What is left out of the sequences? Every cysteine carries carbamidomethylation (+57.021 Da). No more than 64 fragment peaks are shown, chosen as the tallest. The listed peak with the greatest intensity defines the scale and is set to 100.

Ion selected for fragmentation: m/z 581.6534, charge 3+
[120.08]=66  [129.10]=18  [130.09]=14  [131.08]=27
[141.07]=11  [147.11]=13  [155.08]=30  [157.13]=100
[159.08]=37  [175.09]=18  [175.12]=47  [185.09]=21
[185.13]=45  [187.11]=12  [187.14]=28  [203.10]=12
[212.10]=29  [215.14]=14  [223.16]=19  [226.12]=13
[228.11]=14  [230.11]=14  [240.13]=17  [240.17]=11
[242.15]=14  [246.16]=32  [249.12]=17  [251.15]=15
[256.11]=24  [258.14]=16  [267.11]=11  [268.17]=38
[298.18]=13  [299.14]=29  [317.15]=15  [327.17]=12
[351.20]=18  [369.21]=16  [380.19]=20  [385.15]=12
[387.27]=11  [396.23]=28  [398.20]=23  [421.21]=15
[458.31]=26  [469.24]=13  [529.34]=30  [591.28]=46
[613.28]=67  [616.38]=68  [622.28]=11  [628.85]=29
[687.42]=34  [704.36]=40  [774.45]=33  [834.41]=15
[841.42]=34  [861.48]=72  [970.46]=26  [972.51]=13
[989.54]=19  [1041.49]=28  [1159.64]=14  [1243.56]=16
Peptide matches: {"ASASVAPGLQSSASAAVIR": "high"}
Intensity explained: 44% | Cleavages seen: 14 of 18 | Protein match: Myosin-4 (unc-54, P02566) | Location: 1935-1953 | Protein's organism: Caenorhabditis elegans | Observed mass: 1741.938 Da | Order not fixed by the main ion series: A1-S2, V5-A6, G8-L9, V17-I18
Annotation:
[120.08]=66[?]  [129.10]=18[?]  [130.09]=14[?]  [131.08]=27[a2]
[141.07]=11[b2-18]  [147.11]=13[?]  [155.08]=30[?]  [157.13]=100[?]
[159.08]=37[b2]  [175.09]=18[?]  [175.12]=47[y1]  [185.09]=21[?]
[185.13]=45[?]  [187.11]=12[?]  [187.14]=28[?]  [203.10]=12[?]
[212.10]=29[b3-18]  [215.14]=14[?]  [223.16]=19[?]  [226.12]=13[int(APG)]
[228.11]=14[?]  [230.11]=14[b3]  [240.13]=17[int(ASV-18)]  [240.17]=11[?]
[242.15]=14[int(AAV)]  [246.16]=32[?]  [249.12]=17[?]  [251.15]=15[?]
[256.11]=24[?]  [258.14]=16[int(ASV)]  [267.11]=11[?]  [268.17]=38[int(VAP)]
[298.18]=13[?]  [299.14]=29[b4-18]  [317.15]=15[b4]  [327.17]=12[?]
[351.20]=18[?]  [369.21]=16[?]  [380.19]=20[?]  [385.15]=12[?]
[387.27]=11[y3]  [396.23]=28[int(PGLQ)]  [398.20]=23[b5-18]  [421.21]=15[?]
[458.31]=26[y4]  [469.24]=13[b6-18]  [529.34]=30[y5]  [591.28]=46[?]
[613.28]=67[?]  [616.38]=68[y6]  [622.28]=11[?]  [628.85]=29[y13^2+]
[687.42]=34[y7]  [704.36]=40[?]  [774.45]=33[y8]  [834.41]=15[?]
[841.42]=34[?]  [861.48]=72[y9]  [970.46]=26[?]  [972.51]=13[y10-17]
[989.54]=19[y10]  [1041.49]=28[?]  [1159.64]=14[y12]  [1243.56]=16[?]

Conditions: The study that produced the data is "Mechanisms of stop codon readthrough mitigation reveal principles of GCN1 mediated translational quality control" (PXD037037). Species in the dataset: Caenorhabditis elegans and Homo sapiens. Digestion: trypsin. Spectra were acquired by HCD fragmentation; the instrument was Q Exactive HF.